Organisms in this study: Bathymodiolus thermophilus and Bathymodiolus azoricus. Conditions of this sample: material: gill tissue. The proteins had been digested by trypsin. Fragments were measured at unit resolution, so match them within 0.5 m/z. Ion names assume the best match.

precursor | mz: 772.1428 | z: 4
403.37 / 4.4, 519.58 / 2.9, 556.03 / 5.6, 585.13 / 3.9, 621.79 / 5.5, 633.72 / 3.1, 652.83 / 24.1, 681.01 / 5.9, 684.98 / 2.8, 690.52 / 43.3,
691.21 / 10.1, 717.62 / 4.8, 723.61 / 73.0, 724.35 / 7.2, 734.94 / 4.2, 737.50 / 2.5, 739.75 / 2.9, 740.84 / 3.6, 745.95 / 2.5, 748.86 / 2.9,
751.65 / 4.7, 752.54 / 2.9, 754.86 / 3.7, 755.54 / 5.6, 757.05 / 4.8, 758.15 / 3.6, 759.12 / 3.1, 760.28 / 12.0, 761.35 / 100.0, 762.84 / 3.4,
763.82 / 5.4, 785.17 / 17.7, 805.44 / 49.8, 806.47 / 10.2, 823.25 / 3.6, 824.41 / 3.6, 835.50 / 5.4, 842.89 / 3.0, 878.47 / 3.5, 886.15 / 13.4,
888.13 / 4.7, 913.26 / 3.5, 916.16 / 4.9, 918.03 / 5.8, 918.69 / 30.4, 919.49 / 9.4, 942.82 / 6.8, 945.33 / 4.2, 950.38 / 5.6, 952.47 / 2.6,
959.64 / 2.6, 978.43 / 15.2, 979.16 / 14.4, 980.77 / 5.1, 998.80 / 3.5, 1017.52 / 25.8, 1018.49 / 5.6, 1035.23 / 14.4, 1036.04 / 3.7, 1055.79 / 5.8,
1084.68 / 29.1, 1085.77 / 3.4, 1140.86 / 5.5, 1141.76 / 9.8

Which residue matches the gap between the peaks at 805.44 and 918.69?
Difference 113.25, in line with leucine or isoleucine (L/I) (residue mass 113.08).

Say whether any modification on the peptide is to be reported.
No, there is none to report.

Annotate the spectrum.
761.35 b20 3+; 723.61 b19 3+; 805.44 y7; 690.52 b18 3+ or y6-H2O; 918.69 y8; 1084.68 b19 2+; 1017.52 y9; 652.83 b17 3+ or b11-H2O 2+; 785.17 b13 2+; 978.43 b17 2+; 1035.23 b18 2+; 886.15 b15 2+; 806.47 y7 isotope; 691.21 y6-NH3; 919.49 y8 isotope; 1018.49 y9 isotope; 835.50 b14 2+; 585.13 b5

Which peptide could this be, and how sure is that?
HFNADQHFIPDFVTTQGIVIPNYVANK, confident

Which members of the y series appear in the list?
y7, y8 and y9.

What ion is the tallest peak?
It is b20 3+ at m/z 761.35: the first 20 residues (HFNADQHFIPDFVTTQGIVI), charge 3+.

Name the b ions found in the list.
b5, b13, b14, b15, b17, b18, b19 and b20.

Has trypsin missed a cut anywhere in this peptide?
Zero.